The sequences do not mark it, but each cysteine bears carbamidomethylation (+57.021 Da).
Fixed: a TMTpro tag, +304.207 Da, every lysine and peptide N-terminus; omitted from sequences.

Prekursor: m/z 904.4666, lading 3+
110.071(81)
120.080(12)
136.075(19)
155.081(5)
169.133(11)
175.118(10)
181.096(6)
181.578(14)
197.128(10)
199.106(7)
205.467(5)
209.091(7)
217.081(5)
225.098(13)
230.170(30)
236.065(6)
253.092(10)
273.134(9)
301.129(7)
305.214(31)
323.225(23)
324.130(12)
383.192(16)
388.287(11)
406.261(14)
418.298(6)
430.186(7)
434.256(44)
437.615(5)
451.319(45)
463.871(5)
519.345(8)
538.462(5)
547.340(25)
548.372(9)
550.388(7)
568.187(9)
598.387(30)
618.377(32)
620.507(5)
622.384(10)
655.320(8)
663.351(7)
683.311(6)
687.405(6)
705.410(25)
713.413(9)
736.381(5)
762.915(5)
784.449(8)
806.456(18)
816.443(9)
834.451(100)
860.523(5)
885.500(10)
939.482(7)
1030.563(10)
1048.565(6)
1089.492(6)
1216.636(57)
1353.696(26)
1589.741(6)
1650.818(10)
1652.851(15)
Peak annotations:
* 451.319 = y1 +K
* 598.387 = y2 +F
* 713.413 = y3 +D
* 784.449 = y4 +A
* 885.500 = y5 +T
* 1048.565 = y6 +Y
* 434.256 = b1 +E
* 547.340 = b2 +I
* 618.377 = b3 +A
* 705.410 = b4 +S
* 834.451 = b5 +E
* 1030.563 = b7 +PV
* 1216.636 = b9 +AD
* 1353.696 = b10 +H
* 687.405 = b4-H2O
* 816.443 = b5-H2O
* 406.261 = a1
* 519.345 = a2
* 806.456 = a5
* 169.133 = int PV-CO
* 197.128 = int PV
* 217.081 = int SE
* 225.098 = int DH-CO
* 253.092 = int DH
* 273.134 = int HY-CO
* 301.129 = int HY
* 324.130 = int ADH
* 383.192 = int PVAD
* 683.311 = int PVADHY
* 110.071 = immonium H
* 120.080 = immonium F
* 136.075 = immonium Y
* 305.214 = cleaved tag
Leading candidate: EIASEPVADHYFYTADFK (99%)
Molecular formula: C114[13C]14H185N23[15N]4O37
Calculated monoisotopic mass: 2710.3776 Da
Intensity explained: 73%
Bond coverage: 14 of 17
Organism: Mus musculus
Precursor neutral mass: 2710.378 Da
Order taken from the database: P6-V7, A8-D9, Y11-F12

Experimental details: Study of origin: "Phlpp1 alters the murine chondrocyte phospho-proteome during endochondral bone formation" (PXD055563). The sample under study is from Mus musculus. Sample details: material: chondrocytes; extract: total protein (unenriched); fraction: 10. Digestion: trypsin. Mass spectrometer: Orbitrap Fusion Lumos.